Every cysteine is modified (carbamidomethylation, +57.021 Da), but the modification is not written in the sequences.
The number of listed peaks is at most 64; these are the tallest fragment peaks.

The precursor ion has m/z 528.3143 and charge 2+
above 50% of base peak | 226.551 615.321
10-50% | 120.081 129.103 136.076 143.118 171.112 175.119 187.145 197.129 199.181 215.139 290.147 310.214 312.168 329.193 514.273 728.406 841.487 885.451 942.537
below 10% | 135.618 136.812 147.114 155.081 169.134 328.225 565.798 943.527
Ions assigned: 175.12 (y1 +R) | 329.19 (y3 +PG) | 514.27 (y5 +GQ) | 615.32 (y6 +T) | 728.41 (y7 +I) | 841.49 (y8 +L) | 942.54 (y9 +T) | 215.14 (b2 +IT) | 328.23 (b3 +L) | 312.17 (y3-NH3) | 197.13 (b2-H2O) | 310.21 (b3-H2O) | 187.15 (a2) | 155.08 (int. PG)
ID: ITLITGQPGR (0.99)
Explained intensity: 58%
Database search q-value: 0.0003
Observed mass: 1054.614 Da
Stretches of unproven order: G6-Q7, P8-G9

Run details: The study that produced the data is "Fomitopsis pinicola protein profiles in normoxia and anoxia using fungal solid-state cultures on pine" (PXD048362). Derived from Fomitopsis pinicola. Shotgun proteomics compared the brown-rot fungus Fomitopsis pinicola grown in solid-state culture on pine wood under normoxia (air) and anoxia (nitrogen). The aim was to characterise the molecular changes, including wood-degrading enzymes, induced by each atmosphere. Cleaved with trypsin. The experiment used Orbitrap Exploris 480 as its mass spectrometer.